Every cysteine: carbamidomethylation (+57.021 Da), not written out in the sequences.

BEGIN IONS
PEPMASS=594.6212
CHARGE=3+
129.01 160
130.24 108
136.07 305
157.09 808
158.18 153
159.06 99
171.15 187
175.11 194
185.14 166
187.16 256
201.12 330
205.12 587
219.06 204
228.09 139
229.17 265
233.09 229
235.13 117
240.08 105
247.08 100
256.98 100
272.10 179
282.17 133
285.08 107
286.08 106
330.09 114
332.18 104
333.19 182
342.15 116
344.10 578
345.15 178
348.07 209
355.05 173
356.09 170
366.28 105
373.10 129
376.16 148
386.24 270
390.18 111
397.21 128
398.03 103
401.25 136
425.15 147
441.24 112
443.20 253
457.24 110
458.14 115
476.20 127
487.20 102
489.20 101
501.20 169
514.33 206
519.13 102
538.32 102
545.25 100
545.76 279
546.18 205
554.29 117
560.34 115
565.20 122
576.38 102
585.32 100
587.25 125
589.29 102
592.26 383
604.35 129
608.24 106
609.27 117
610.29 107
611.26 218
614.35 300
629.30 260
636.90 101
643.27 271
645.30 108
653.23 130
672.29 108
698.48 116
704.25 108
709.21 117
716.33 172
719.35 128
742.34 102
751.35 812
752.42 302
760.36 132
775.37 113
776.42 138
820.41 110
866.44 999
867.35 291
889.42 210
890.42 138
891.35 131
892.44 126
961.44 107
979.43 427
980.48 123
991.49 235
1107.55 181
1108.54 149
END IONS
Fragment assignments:
y1: 175.11
y2: 272.10
y3: 386.24
y4: 501.20
y5: 614.35
y6: 751.35
y7: 866.44
y8: 979.43
y9: 1107.55
y9++: 554.29
y13++: 775.37
b2: 233.09
b3: 348.07
y1-H2O: 157.09
b3-H2O: 330.09
b4-H2O: 443.20
a2: 205.12
y6 isotope: 752.42
y7 isotope: 867.35
y8 isotope: 980.48
y9 isotope: 1108.54
Best candidate: TMDLDVQIN(deam)HLDNPR
Posterior probability: 0.99
Error: +0.2 ppm
Taxon: Trichodesmium erythraeum
Observed mass: 1780.842 Da
Stretches of unproven order: T1-M2, L4-V6

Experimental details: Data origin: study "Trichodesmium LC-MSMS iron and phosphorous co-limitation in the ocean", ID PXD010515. Material from Trichodesmium erythraeum IMS101 was analysed. Conditions of this sample: strain: IMS101. The sample was digested using trypsin. Instrument: Orbitrap Fusion. Fragment tolerance: 0.5 m/z.